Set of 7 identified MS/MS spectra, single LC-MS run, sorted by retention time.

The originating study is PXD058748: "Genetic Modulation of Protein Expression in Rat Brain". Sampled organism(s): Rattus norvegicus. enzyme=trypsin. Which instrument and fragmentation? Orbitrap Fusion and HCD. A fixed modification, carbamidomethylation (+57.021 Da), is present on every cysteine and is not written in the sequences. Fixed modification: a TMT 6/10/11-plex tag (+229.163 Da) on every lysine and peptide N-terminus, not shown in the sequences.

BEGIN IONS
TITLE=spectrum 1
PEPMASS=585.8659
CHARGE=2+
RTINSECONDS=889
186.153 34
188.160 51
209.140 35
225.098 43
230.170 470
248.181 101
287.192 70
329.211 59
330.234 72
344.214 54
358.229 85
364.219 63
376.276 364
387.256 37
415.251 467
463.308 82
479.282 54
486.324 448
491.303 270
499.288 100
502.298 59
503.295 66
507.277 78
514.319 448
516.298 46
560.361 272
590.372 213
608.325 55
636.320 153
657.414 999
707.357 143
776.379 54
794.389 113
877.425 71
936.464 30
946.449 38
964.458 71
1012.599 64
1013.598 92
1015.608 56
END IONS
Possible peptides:
  GAGVPPSK, 99%
PTMs: only the fixed ones
Monoisotopic mass: 1169.7174 Da
Protein: Cullin-1 (Cul1, A0A8I5Y0H0)
Organism: Rattus norvegicus
Precursor neutral mass: 1169.717 Da
Fragment matches: whole tag at 230.170 | b1 at 287.192 | y4++ at 329.211 | a2 at 330.234 | b2 at 358.229 | y1 at 376.276 | a3 at 387.256 | b3 at 415.251 | y2 at 463.308 | a4 at 486.324 | b4 at 514.319 | y3 at 560.361 | y4 at 657.414

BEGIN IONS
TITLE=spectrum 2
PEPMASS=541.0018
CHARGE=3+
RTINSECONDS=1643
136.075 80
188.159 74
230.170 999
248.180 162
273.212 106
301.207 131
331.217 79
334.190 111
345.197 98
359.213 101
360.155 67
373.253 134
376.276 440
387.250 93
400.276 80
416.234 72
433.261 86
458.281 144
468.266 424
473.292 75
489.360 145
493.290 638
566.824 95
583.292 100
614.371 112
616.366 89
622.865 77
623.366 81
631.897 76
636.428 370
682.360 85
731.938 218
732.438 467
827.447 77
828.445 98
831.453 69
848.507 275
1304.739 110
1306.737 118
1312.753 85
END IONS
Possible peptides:
  EGKPDFIK, 99%
PTMs: only the fixed ones
Monoisotopic mass: 1619.9855 Da
Protein: HIRA interacting protein 3 (Hirip3, E9PSX7)
Organism: Rattus norvegicus
Precursor neutral mass: 1619.984 Da
Fragment matches: whole tag at 230.170 | a1 at 331.217 | b1 at 359.213 | internal PDF at 360.155 | y1 at 376.276 | b3++ at 387.250 | b2 at 416.234 | y2 at 489.360 | b5++ at 493.290 | b6++ at 566.824 | b7++ at 623.366 | y7++ at 631.897 | y3 at 636.428 | y5 at 848.507

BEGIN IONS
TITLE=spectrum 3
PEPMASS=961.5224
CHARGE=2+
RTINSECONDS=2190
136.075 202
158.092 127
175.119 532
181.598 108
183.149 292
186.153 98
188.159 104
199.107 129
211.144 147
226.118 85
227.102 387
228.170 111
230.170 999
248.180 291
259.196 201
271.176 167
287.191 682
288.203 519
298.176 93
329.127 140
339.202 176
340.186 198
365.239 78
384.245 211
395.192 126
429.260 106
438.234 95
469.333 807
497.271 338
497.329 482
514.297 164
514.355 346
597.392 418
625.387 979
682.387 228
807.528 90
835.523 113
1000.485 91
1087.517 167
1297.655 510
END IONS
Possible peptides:
  GPLQPLSGTCPAPEIR, 99%
PTMs: only the fixed ones
Monoisotopic mass: 1921.0294 Da
Precursor neutral mass: 1921.030 Da
Fragment matches: y1-NH3 at 158.092 | y1 at 175.119 | internal PL-CO at 183.149 | internal PE-CO at 199.107 | internal PL at 211.144 | internal QP at 226.118 | internal PE at 227.102 | whole tag at 230.170 | a1 at 259.196 | y2-NH3 at 271.176 | b1 at 287.191 | y2 at 288.203 | internal PLS at 298.176 | internal CPA at 329.127 | internal PLQ at 339.202 | internal PEI at 340.186 | b2 at 384.245 | internal PAPE at 395.192 | a3 at 469.333 | y4-NH3 at 497.271 | b3 at 497.329 | y4 at 514.297 | a4 at 597.392 | b4 at 625.387 | y6 at 682.387 | a6 at 807.528 | b6 at 835.523 | y9 at 1000.485 | y10 at 1087.517 | y12 at 1297.655

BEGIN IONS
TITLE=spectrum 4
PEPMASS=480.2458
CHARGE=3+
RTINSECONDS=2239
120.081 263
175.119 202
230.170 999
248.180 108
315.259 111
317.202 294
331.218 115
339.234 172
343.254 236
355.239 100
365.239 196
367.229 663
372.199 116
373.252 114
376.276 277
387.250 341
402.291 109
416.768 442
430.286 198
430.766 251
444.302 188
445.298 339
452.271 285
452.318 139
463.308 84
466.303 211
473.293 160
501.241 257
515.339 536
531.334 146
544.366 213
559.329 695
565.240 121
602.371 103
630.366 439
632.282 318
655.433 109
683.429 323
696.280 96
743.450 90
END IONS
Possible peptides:
  SIEALMEM[+15.9949]NR, 95%
PTMs: oxidation on M8
Monoisotopic mass: 1437.7159 Da
Protein: Disks large homolog 3 (Dlg3, Q62936)
Organism: Rattus norvegicus
Precursor neutral mass: 1437.716 Da
Fragment matches: y1 at 175.119 | whole tag at 230.170 | b1 at 317.202 | y3-CH4SO at 372.199 | a2 at 402.291 | b2 at 430.286 | y4-CH4SO at 501.241 | a3 at 531.334 | b3 at 559.329 | y4 at 565.240 | a4 at 602.371 | b4 at 630.366 | y5-CH4SO at 632.282 | y5 at 696.280 | b5 at 743.450

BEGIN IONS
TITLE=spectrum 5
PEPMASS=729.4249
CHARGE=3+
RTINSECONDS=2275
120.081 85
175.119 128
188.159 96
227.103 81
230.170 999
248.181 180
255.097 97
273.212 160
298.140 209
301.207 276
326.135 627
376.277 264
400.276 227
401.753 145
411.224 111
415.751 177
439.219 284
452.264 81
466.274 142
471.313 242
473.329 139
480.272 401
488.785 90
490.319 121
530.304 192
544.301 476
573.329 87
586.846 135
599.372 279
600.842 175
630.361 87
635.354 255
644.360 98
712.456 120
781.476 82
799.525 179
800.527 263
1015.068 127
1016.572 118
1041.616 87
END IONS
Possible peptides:
  AVAQLSLELEKEQNR, 99%
PTMs: only the fixed ones
Monoisotopic mass: 2185.2472 Da
Protein: Coiled-coil domain-containing protein 127 (Ccdc127, Q6PEB9)
Organism: Rattus norvegicus
Precursor neutral mass: 2185.253 Da
Fragment matches: y1 at 175.119 | whole tag at 230.170 | a1 at 273.212 | b1 at 301.207 | b2 at 400.276 | y5++ at 452.264 | b3 at 471.313 | y7++ at 573.329 | b4 at 599.372 | b5 at 712.456 | b6-H2O at 781.476 | b8 at 1041.616

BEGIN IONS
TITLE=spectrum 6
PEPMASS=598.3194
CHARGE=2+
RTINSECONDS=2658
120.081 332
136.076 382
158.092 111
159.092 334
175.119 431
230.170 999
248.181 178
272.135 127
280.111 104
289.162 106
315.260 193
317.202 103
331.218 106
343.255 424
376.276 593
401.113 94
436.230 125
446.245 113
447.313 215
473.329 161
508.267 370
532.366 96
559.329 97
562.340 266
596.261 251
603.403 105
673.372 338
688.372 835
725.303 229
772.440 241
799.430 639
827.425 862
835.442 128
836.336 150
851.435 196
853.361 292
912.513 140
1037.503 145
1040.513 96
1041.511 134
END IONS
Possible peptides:
  TIEDFWR, 90%
  TLEDFWR, 5%
PTMs: only the fixed ones
Monoisotopic mass: 1194.6236 Da
Precursor neutral mass: 1194.624 Da
Fragment matches for the leading candidate: Imm-F at 120.081 | y1-NH3 at 158.092 | Imm-W at 159.092 | y1 at 175.119 | whole tag at 230.170 | b1 at 331.218 | y3 at 508.267 | b4 at 688.372 | b5 at 835.442

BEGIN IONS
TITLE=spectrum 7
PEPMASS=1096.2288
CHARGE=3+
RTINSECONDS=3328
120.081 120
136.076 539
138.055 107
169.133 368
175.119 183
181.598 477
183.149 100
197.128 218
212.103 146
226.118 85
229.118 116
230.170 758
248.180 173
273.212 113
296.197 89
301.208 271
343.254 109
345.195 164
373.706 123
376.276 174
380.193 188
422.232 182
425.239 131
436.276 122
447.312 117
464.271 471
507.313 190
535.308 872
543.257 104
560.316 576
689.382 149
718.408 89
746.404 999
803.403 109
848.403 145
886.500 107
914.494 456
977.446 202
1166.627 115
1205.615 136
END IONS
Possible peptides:
  AYAPGGPAYQPVVEAFGTDILHQDGTINR, 90%
PTMs: only the fixed ones
Monoisotopic mass: 3285.6621 Da
Protein: Bifunctional coenzyme A synthase (Coasy, Q5XIA5)
Organism: Rattus norvegicus
Precursor neutral mass: 3285.665 Da
Fragment matches: Imm-F at 120.081 | Imm-Y at 136.076 | internal PV-CO at 169.133 | y1 at 175.119 | internal PV at 197.128 | internal PGG at 212.103 | internal QP at 226.118 | internal VE at 229.118 | whole tag at 230.170 | a1 at 273.212 | internal PVV at 296.197 | b1 at 301.208 | internal PGGPA at 380.193 | internal PVVE at 425.239 | a2 at 436.276 | b2 at 464.271 | a3 at 507.313 | b3 at 535.308 | internal PGGPAY at 543.257 | y5 at 560.316 | b5 at 689.382 | a6 at 718.408 | b6 at 746.404 | y7 at 803.403 | a8 at 886.500 | b8 at 914.494 | y10 at 1166.627 | b10 at 1205.615